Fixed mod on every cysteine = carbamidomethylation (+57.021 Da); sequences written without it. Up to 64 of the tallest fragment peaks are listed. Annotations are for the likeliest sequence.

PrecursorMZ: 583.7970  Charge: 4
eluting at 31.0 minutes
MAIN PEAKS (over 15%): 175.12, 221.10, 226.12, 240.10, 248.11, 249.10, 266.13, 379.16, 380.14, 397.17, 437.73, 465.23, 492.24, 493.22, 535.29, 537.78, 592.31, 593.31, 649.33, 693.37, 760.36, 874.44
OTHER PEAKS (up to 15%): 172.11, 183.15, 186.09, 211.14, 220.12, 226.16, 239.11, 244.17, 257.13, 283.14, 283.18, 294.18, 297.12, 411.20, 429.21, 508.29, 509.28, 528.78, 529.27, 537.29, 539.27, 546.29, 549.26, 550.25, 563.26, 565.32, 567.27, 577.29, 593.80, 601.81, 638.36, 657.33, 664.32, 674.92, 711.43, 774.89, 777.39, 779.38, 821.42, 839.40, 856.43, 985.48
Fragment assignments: {"int(GQ)": 186.09, "int(QP)": 226.12, "int(PK)": 226.16, "b2-H2O": 248.11, "b2-NH3": 249.10, "int(QQ)": 257.13, "b2": 266.13, "int(PQG)": 283.14, "int(GPK)": 283.18, "y2": 294.18, "b3-H2O": 379.16, "b3-NH3": 380.14, "b3": 397.17, "int(QPQG)": 411.20, "y9-NH3++": 429.21, "y9++": 437.73, "b4-H2O": 492.24, "b4-NH3": 493.22, "int(PKPGAG)": 508.29, "b11-H2O++": 528.78, "b11-NH3++": 529.27, "y5": 535.29, "b11++": 537.78, "b5-H2O": 549.26, "b5-NH3": 550.25, "b5": 567.27, "y6": 592.31, "b12++": 601.81, "y7": 649.33, "b13-NH3++": 657.33, "b6": 664.32, "y8-NH3": 760.36, "y8": 777.39, "y9-H2O": 856.43, "y9": 874.44, "y10-NH3": 985.48}
Plausible peptides:
- QHMIGPKPGAGQQQPQGGPGSFK: 99%
Mods: none
Elemental formula: C101H158N32O30S
Bonds covered: 12 of 22
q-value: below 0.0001
Protein: Polyadenylate-binding protein (BN1205_065695, A0A125YFB9)
Organism: Toxoplasma gondii
Observed mass: 2331.159 Da

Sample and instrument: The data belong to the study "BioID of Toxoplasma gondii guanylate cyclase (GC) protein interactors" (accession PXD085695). Sample: Toxoplasma gondii RH. Sample details: strain: RH; material: tachyzoites (purified from human foreskin fibroblasts); treatment: biotin 160 µM; time: 18 h; medium: D10 medium on human foreskin fibroblasts; extract: streptavidin pull-down of biotinylated proteins, on-bead trypsin digest. Protein cleavage by trypsin. MS/MS acquired on Q Exactive.